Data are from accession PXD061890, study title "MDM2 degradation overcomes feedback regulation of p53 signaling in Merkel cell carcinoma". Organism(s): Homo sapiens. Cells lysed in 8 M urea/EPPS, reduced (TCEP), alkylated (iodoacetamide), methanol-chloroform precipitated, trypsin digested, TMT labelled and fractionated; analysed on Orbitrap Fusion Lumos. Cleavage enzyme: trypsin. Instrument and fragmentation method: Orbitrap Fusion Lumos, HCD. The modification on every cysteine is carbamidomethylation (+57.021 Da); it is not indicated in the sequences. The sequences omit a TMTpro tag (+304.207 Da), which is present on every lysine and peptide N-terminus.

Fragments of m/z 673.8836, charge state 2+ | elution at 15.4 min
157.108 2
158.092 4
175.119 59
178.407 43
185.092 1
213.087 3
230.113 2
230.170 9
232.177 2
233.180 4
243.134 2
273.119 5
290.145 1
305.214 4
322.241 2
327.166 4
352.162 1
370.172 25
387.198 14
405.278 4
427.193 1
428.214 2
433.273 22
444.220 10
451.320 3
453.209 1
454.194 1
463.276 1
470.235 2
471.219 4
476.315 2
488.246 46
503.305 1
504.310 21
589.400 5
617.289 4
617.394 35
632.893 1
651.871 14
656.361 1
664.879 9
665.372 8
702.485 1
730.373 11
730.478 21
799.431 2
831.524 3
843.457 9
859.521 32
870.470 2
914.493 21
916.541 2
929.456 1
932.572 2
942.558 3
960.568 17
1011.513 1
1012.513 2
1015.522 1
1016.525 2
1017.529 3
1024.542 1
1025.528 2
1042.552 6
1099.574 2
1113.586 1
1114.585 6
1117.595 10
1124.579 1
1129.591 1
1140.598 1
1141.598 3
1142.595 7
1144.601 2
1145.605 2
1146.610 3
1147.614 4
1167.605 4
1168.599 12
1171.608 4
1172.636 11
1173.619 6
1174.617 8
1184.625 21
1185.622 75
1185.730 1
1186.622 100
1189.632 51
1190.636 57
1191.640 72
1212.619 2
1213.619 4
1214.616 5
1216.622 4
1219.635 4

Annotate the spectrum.
mz,ion
175.119,y1 +R
290.145,y2 +D
387.198,y3 +P
488.246,y4 +T
617.289,y5 +E
730.373,y6 +L
843.457,y7 +I
914.493,y8 +A
433.273,b1 +Q
504.310,b2 +A
617.394,b3 +I
730.478,b4 +L
859.521,b5 +E
960.568,b6 +T
157.108,y1-H2O
158.092,y1-NH3
273.119,y2-NH3
370.172,y3-NH3
470.235,y4-H2O
471.219,y4-NH3
942.558,b6-H2O
405.278,a1
476.315,a2
589.400,a3
702.485,a4
831.524,a5
932.572,a6
664.879,precursor-H2O++
665.372,precursor-NH3++
305.214,tag ion

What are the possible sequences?
QAILETPDR, 99%

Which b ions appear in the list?
b1, b2, b3, b4, b5 and b6.